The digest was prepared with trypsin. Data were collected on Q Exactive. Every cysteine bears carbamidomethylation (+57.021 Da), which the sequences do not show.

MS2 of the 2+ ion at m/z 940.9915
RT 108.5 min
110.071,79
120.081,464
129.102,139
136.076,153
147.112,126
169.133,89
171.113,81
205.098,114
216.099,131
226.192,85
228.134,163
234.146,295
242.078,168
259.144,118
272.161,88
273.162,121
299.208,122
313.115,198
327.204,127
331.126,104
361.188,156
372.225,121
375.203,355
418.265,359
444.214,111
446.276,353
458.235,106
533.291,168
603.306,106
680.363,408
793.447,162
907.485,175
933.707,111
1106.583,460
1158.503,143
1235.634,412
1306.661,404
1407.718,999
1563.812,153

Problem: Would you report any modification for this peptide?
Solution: None to report.

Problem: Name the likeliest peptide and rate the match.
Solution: FGIGVTAEAQNIFDALSK [confident]

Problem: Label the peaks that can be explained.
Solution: 1407.718 -> y13, 120.081 -> imm(F), 1106.583 -> y10, 1235.634 -> y11, 680.363 -> y6, 1306.661 -> y12, 418.265 -> y4, 375.203 -> b4, 234.146 -> y2, 907.485 -> y8, 533.291 -> y5, 228.134 -> int. NI, 793.447 -> y7, 1563.812 -> y15, 129.102 -> y1-18, 327.204 -> int. GIGV, 147.112 -> y1, 205.098 -> b2, 272.161 -> int. VTA, 171.113 -> int. GI

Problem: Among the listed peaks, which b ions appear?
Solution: b2 and b4.